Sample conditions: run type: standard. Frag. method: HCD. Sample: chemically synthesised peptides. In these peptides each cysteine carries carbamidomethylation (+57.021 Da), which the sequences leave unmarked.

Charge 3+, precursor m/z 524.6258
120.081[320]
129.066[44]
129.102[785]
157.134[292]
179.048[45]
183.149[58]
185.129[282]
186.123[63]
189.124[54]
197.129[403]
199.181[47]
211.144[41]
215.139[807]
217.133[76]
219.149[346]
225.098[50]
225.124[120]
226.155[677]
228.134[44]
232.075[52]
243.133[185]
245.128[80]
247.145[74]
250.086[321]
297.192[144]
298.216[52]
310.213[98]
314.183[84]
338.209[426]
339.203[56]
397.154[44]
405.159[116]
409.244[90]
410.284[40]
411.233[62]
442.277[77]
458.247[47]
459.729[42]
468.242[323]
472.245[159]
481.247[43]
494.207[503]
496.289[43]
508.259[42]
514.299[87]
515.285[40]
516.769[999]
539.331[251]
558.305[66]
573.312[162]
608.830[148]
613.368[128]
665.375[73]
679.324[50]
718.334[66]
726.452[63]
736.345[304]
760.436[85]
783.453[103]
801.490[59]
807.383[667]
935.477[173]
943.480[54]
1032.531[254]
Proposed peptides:
1. ELLALPKAGGKPFCA (prob. 99%)
Elemental formula: C72H118N18O19S
Calculated monoisotopic mass: 1570.8541 Da
Intensity explained: 72%
Peak labels: 250.086 (y2) | 397.154 (y3) | 494.207 (y4) | 679.324 (y6) | 736.345 (y7) | 807.383 (y8) | 935.477 (y9) | 468.242 (y9^2) | 1032.531 (y10) | 516.769 (y10^2) | 573.312 (y11^2) | 608.830 (y12^2) | 665.375 (y13^2) | 243.133 (b2) | 232.075 (y2-18) | 459.729 (y9-17^2) | 508.259 (y10-17^2) | 225.124 (b2-18) | 338.209 (b3-18) | 409.244 (b4-18) | 215.139 (a2) | 129.066 (internal AG) | 157.134 (internal LA-28) | 183.149 (internal LP-28) | 185.129 (internal LA) | 186.123 (internal GK) | 211.144 (internal LP) | 217.133 (internal PF-28) | 226.155 (internal PK) | 245.128 (internal PF) | 297.192 (internal PKA) | 314.183 (internal KAGG) | 405.159 (internal PFC) | 411.233 (internal PKAGG) | 539.331 (internal PKAGGK) | 120.081 (F immonium)